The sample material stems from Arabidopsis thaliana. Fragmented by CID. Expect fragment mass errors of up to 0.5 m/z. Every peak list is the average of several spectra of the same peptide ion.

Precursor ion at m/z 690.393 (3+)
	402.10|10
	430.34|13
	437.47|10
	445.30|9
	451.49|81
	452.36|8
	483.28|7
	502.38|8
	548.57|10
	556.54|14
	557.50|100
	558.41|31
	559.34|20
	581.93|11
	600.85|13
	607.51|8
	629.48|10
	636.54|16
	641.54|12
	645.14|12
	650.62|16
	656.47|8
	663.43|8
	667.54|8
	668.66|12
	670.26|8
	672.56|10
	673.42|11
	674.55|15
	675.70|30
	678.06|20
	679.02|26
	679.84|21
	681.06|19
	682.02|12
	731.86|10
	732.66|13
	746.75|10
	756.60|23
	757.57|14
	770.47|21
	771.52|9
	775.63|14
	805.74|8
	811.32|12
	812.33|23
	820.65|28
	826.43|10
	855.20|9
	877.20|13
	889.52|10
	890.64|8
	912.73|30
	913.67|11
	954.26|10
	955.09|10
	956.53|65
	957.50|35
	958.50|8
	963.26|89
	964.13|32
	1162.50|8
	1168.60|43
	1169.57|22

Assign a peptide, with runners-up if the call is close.
[iTRAQ4plex]-TAIQAK[iTRAQ4plex]PDSVYFVVSR
Reliability: 0.99
Lower-ranked matches: none in contention

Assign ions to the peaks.
557.50 b8 2+ | 451.49 b6 2+ | 956.53 y8 | 1168.60 y10 | 957.50 y8 isotope | 912.73 y15 2+ | 820.65 y13 2+ | 756.60 y12 2+ | 1169.57 y10 isotope | 770.47 y6 | 650.62 b10 2+ | 430.34 b3 | 877.20 y14 2+ | 600.85 b9 2+ | 629.48 b5 | 731.86 b11 2+ | 771.52 y6 isotope | 855.20 b13 2+ | 607.51 y5 | 805.74 b12 2+

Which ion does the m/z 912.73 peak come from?
mz=912.73; ion=y15 2+; description=the last 15 residues (AIQAKPDSVYFVVSR), charge 2+